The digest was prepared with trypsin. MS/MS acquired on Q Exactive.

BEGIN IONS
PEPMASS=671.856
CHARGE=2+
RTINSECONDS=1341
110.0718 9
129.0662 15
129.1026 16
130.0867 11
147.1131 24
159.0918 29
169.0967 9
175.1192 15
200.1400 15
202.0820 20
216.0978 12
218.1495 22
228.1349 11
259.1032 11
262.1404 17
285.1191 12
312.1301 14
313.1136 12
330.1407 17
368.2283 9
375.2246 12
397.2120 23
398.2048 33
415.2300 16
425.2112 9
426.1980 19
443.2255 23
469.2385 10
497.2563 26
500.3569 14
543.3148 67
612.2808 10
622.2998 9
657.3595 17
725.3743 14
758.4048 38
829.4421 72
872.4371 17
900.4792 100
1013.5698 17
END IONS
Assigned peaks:
mz,ion
147.11,y1 +K
262.14,y2 +D
375.22,y3 +L
543.31,y5 +PA
657.36,y6 +N
758.40,y7 +T
829.44,y8 +A
900.48,y9 +A
1013.57,y10 +L
129.07,b2 +AG
216.10,b3 +S
330.14,b4 +N
443.23,b5 +L
129.10,y1-H2O
130.09,y1-NH3
312.13,b4-H2O
313.11,b4-NH3
425.21,b5-H2O
426.20,b5-NH3
415.23,a5
169.10,int PA
200.14,int NL-CO
202.08,int SN
228.13,int NL
259.10,int GSN
397.21,int PALD
Candidate peptides:
1. AGSNLAATNPALDK | 0.99
Modifications: none
Calculated monoisotopic mass: 1341.6888 Da
Bonds covered: 11 of 13
Measured neutral mass: 1341.697 Da
Residues the ladder does not order: A1-G2, P10-A11